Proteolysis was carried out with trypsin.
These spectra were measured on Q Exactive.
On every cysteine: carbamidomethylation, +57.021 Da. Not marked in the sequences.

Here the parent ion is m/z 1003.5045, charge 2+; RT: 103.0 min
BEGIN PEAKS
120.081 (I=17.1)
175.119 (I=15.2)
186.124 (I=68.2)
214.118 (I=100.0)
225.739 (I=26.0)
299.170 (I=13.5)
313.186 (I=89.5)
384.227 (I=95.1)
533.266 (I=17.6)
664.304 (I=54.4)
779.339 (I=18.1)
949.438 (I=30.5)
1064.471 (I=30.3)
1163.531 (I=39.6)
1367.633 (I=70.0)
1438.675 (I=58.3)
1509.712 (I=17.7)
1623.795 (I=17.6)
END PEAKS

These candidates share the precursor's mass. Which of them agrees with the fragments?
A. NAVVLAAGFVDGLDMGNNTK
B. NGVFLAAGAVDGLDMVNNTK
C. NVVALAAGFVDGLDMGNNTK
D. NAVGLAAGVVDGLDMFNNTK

Pick C, NVVALAAGFVDGLDMGNNTK. b and y ions matched to peaks: 10 for A, 0 for B, 12 for C and 0 for D.

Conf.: almost certain
Fragment matches:
m/z 120.081: imm. F
m/z 186.124: a2
m/z 214.118: b2
m/z 313.186: b3
m/z 384.227: b4
m/z 533.266: y5
m/z 664.304: y6
m/z 779.339: y7
m/z 949.438: y9
m/z 1064.471: y10
m/z 1163.531: y11
m/z 1367.633: y13
m/z 1438.675: y14
m/z 1509.712: y15